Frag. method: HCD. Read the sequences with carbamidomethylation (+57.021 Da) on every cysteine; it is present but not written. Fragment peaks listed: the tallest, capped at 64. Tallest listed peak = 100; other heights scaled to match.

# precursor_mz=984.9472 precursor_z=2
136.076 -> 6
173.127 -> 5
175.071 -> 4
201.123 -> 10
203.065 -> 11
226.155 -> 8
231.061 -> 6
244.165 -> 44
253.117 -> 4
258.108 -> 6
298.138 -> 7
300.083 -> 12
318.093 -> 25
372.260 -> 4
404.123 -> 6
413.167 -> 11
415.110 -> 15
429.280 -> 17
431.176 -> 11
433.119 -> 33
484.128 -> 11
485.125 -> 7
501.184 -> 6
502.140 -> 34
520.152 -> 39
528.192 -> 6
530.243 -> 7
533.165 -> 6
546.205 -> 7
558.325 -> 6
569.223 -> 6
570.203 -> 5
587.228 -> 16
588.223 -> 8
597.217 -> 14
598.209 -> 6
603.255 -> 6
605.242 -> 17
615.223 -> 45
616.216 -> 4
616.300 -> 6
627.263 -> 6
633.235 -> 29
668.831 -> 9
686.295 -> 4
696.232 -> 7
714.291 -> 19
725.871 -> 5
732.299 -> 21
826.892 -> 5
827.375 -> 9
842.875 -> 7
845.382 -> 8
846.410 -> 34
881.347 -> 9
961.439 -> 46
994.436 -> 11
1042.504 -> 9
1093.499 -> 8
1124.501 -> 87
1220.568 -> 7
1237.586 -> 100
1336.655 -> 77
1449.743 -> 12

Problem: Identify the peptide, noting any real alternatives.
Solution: SDDDSIVLYDCQEGKPK (confident)

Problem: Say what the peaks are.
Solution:
* 136.076 = immonium Y
* 173.127 = internal-SI-CO
* 175.071 = a2
* 201.123 = internal-SI
* 203.065 = b2
* 226.155 = y2-H2O
* 231.061 = internal-DD
* 244.165 = y2
* 258.108 = internal-QE
* 300.083 = b3-H2O
* 318.093 = b3
* 372.260 = y3
* 404.123 = internal-DCQ
* 415.110 = b4-H2O
* 429.280 = y4
* 431.176 = internal-DDSI
* 433.119 = b4
* 502.140 = b5-H2O
* 520.152 = b5
* 533.165 = internal-DCQE
* 558.325 = y5
* 605.242 = a6
* 615.223 = b6-H2O
* 633.235 = b6
* 668.831 = y11++
* 714.291 = b7-H2O
* 732.299 = b7
* 827.375 = b8-H2O
* 845.382 = b8
* 846.410 = y7
* 961.439 = y8
* 1124.501 = y9
* 1220.568 = y10-NH3
* 1237.586 = y10
* 1336.655 = y11
* 1449.743 = y12